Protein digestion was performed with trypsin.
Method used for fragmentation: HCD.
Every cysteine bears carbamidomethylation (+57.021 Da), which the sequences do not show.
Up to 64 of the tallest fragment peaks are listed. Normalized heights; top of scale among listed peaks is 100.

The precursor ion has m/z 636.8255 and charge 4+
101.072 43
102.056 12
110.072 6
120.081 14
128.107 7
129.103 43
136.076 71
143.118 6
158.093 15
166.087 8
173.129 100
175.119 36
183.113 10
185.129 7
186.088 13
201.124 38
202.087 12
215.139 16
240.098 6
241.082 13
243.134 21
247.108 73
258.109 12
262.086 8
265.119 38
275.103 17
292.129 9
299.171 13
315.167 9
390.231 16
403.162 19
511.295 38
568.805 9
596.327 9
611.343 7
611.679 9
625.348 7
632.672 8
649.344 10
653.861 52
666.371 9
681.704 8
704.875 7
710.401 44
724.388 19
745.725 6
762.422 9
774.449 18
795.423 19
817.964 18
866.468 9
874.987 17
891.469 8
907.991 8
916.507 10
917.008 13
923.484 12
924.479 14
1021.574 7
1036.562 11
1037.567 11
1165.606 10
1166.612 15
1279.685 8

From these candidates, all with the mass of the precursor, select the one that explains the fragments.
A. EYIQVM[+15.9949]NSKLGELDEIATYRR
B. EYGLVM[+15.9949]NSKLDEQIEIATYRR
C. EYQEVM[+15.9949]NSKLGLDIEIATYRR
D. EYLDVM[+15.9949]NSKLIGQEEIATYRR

C, sequence EYQEVM[+15.9949]NSKLGLDIEIATYRR.

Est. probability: 98%
Explained peaks:
* 101.072 = Imm-Q
* 102.056 = a1
* 136.076 = Imm-Y
* 158.093 = y1-NH3
* 175.119 = y1
* 185.129 = int IA
* 215.139 = int IE-CO
* 240.098 = int QE-H2O
* 243.134 = int IE
* 258.109 = int QE
* 262.086 = int M[+15.9949]N
* 265.119 = a2
* 275.103 = b2-H2O
* 292.129 = int YQ
* 390.231 = y6 2+
* 403.162 = b3-H2O
* 511.295 = y8 2+
* 568.805 = y9 2+
* 625.348 = y10 2+
* 632.672 = y16 3+
* 649.344 = y5-NH3
* 653.861 = y11 2+
* 666.371 = y5
* 710.401 = y12 2+
* 762.422 = y6-NH3
* 774.449 = y13 2+
* 817.964 = y14 2+
* 866.468 = y15-NH3 2+
* 874.987 = y15 2+
* 891.469 = y7-NH3
* 1021.574 = y8